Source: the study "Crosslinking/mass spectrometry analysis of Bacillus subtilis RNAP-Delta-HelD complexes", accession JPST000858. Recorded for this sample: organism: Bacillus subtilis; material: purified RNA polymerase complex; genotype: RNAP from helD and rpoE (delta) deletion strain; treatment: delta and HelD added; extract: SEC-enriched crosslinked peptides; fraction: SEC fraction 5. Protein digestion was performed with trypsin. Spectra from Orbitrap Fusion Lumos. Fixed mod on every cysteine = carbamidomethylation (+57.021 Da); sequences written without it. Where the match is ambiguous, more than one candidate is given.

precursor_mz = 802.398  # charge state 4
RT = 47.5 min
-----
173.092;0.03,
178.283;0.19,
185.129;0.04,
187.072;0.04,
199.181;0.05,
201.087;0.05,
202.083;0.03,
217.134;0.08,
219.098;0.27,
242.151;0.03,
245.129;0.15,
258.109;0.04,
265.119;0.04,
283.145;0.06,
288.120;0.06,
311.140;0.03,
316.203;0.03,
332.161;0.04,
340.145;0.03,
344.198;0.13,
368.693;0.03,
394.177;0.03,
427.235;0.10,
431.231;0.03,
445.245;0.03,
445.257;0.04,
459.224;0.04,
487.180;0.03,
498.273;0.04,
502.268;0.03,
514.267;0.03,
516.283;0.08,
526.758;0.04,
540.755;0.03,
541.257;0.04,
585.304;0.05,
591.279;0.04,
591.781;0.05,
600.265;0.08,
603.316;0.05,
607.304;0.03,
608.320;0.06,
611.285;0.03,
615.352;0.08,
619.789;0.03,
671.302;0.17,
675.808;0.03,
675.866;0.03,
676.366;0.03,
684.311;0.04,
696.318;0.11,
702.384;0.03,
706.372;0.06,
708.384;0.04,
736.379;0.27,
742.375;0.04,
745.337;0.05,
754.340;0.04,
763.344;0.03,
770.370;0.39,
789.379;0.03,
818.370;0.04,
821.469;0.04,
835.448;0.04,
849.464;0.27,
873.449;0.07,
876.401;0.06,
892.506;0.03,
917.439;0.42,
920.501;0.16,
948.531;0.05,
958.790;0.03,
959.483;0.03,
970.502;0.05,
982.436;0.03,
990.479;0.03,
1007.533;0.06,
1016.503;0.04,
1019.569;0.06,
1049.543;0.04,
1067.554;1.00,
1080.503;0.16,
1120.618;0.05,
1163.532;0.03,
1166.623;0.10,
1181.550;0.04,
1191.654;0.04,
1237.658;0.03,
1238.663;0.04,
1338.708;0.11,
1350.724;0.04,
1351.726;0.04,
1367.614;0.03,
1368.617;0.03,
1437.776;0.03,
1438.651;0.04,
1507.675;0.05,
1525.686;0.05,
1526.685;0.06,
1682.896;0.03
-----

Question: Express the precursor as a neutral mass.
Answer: Multiplying (m/z − 1.00728) by 4 gives a neutral mass of 3205.563 Da.

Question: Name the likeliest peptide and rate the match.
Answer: AMHM[Oxidation]LAVFYTGEASPFVTAVPPHLYQIAE
Probability: 90%
Close rivals: AM[Oxidation]HMLAVFYTGEASPFVTAVPPHLYQIAE (prob. 5%)
Localization is not certain.

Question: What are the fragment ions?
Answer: 173.092 = int(TA), 185.129 = int(LA), 187.072 = int(GE), 201.087 = y2-H2O, 217.134 = int(PF-CO), 219.098 = y2, 242.151 = int(QI), 245.129 = int(PF), 258.109 = int(GEA), 265.119 = int(YT), 283.145 = int(FY-CO), 288.120 = int(TGE), 311.140 = int(FY), 332.161 = int(SPF), 340.145 = b3, 344.198 = int(PFV), 431.231 = int(M[Oxidation]LAV), 445.245 = int(PFVT), 445.257 = int(PPHL), 459.224 = b8 2+, 487.180 = b4, 516.283 = int(PFVTA), 540.755 = b9 2+, 541.257 = b9 2+ M+1, 591.279 = b10 2+, 591.781 = b10 2+ M+1, 600.265 = b5, 607.304 = b6-CH4SO, 608.320 = int(PPHLY), 615.352 = int(PFVTAV), 619.789 = b11 2+, 671.302 = b6, 684.311 = b12 2+, 706.372 = b7-CH4SO, 736.379 = int(PPHLYQ), 742.375 = a7, 754.340 = b14-H2O 2+, 763.344 = b14 2+, 770.370 = b7, 873.449 = y7, 876.401 = b16-H2O 2+, 917.439 = b8, 970.502 = y8, 1016.503 = b9-CH4SO, 1049.543 = y9-H2O, 1067.554 = y9, 1080.503 = b9, 1163.532 = b10-H2O, 1166.623 = y10, 1181.550 = b10, 1237.658 = y11, 1238.663 = y11 M+1, 1338.708 = y12, 1367.614 = b12, 1368.617 = b12 M+1, 1437.776 = y13, 1438.651 = b13, 1507.675 = b14-H2O, 1525.686 = b14, 1526.685 = b14 M+1

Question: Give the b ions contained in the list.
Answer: b3, b4, b5, b6, b7, b8, b9, b10, b11, b12, b13 and b14.

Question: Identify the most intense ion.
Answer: Peak m/z 1067.554 -> y9: the last 9 residues (PPHLYQIAE), charge 1+.

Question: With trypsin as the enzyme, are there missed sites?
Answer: None.

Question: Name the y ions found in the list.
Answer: y2, y7, y8, y9, y10, y11, y12 and y13.